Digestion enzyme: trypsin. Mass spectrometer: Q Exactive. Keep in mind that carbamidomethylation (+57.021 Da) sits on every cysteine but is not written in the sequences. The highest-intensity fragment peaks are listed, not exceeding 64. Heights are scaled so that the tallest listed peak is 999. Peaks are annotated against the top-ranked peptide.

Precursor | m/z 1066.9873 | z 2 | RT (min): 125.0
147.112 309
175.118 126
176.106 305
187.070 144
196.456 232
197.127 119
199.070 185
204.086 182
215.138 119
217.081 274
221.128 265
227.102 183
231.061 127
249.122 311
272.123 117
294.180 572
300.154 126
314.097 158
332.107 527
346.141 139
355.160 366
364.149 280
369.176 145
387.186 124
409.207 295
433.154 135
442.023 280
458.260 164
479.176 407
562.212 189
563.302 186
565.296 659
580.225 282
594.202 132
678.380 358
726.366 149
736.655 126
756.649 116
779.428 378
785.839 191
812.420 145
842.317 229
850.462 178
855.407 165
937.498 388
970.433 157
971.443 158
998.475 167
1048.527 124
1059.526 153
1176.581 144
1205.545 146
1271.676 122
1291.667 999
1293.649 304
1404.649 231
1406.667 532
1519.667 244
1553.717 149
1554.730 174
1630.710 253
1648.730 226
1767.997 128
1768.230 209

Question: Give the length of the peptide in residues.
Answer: Peptide length = 19 residues.

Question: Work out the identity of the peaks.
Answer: y1 (147.11), internal TI-H2O (197.13), internal TD-H2O (199.07), internal TI (215.14), internal TD (217.08), a2 (221.13), internal PE (227.10), internal DD (231.06), b2 (249.12), internal GVD (272.12), y2 (294.18), internal TDD-H2O (314.10), internal TDD (332.11), b3-H2O (346.14), internal PEQ (355.16), b3 (364.15), y3 (409.21), internal TDDT (433.15), b4 (479.18), b5-H2O (562.21), y5 (565.30), b5 (580.23), y6 (678.38), y7 (779.43), b7 (842.32), y8 (850.46), y9 (937.50), y10-NH3 (1048.53), y11-H2O (1176.58), y13 (1406.67)

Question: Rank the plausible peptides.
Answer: FTDDTFDPEQSATIGVDFK
Estimated confidence: 99%

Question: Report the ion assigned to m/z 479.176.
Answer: m/z 479.176 is assigned as b4, that is, the first 4 residues (FTDD), charge 1+.

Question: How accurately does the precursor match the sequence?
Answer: theoretical_mz=1066.9866; error=+0.7 ppm.